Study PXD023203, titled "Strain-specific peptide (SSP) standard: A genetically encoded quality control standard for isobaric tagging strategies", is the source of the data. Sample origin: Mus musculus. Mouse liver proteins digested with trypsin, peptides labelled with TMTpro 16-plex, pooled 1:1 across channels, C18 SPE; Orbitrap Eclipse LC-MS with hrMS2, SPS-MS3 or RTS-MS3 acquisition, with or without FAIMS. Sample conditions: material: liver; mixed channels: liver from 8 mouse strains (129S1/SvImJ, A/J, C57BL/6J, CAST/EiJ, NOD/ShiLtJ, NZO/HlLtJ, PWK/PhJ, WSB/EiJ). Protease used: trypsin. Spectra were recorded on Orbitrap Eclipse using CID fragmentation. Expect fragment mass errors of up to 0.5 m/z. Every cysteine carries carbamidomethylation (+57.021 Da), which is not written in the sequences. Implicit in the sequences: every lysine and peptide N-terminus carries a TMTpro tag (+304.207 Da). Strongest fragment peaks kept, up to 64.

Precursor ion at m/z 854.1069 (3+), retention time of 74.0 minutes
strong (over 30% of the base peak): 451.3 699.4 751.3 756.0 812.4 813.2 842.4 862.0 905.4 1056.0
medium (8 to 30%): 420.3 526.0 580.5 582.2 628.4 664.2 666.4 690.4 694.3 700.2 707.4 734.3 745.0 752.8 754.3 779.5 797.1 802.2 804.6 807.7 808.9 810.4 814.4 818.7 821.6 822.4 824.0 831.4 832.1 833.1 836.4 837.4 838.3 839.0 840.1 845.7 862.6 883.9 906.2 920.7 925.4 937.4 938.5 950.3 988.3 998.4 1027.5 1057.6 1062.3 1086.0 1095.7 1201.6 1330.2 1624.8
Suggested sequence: DGTDDPSYNGALIVSGNEK
Estimated confidence: confident, 99%
Modified residues: only the fixed ones; Monoisotopic mass: 2559.2950 Da; Intensity explained: 43%; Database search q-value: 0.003
Peak assignments: 420.3 [b1], 451.3 [y1], 526.0 [y7(2+)], 580.5 [y2], 664.2 [b10(2+)], 690.4 [b11-H2O(2+)], 694.3 [y3], 699.4 [b11(2+)], 734.3 [y4-NH3], 751.3 [y4], 756.0 [b12(2+)], 812.4 [b13(2+)], 838.3 [y5], 862.0 [b14(2+)], 905.4 [b6 or b15(2+)], 937.4 [y6], 1056.0 [b18(2+)]